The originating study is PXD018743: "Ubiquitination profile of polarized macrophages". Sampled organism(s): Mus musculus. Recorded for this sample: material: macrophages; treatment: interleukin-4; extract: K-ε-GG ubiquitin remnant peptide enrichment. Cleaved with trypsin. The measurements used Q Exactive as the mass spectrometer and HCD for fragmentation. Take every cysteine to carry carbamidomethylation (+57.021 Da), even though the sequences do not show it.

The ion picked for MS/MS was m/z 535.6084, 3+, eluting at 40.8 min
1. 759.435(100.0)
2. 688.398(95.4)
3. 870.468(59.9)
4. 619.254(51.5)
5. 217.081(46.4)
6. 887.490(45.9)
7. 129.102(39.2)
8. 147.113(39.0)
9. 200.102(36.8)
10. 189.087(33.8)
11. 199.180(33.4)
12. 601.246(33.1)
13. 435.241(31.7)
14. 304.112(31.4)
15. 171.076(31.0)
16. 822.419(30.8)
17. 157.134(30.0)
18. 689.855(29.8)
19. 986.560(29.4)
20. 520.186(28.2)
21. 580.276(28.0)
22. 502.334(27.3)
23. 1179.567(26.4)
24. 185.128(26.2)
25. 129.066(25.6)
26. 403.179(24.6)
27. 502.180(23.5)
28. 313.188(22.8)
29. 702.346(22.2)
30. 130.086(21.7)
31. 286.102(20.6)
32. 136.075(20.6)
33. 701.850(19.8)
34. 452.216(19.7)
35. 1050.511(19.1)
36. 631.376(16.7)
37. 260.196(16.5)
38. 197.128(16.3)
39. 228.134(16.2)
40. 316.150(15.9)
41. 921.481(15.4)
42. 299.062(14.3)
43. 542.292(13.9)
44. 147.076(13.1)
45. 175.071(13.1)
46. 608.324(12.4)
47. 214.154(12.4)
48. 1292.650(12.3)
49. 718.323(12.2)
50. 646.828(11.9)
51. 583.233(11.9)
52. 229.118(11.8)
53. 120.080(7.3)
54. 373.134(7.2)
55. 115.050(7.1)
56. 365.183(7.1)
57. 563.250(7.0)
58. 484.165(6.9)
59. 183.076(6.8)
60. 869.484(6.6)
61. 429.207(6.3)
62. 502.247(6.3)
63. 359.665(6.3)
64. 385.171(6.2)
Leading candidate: TDSSEVVQAGEK(+114.04)LK - 99%
PTMs: a diglycine remnant of ubiquitin on K12 | Monoisotopic mass: 1603.8053 Da | Precursor mass error: -1.2 ppm | Intensity explained: 65% | Bond coverage: 11 of 13 | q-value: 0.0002 | Source protein: E3 ubiquitin-protein ligase UHRF1 (Uhrf1, Q8VDF2) | Position in protein: 370-383
Fragment matches: 129.066: int AG, 129.102: y1-18, 130.086: y1-17, 147.076: int SS-28, 147.113: y1, 175.071: int SS, 189.087: a2, 200.102: int QA, 217.081: b2, 228.134: int VQ, 229.118: int EV, 260.196: y2, 286.102: b3-18, 304.112: b3, 316.150: int SEV, 373.134: b4-18, 403.179: int SSEV, 429.207: int GEK(+114.04), 435.241: y7-18(2+), 502.180: b5-18, 502.334: y3, 520.186: b5, 542.292: int GEK(+114.04)L, 601.246: b6-18, 619.254: b6, 631.376: y4, 688.398: y5, 718.323: b7, 759.435: y6, 869.484: y7-18, 870.468: y7-17, 887.490: y7, 986.560: y8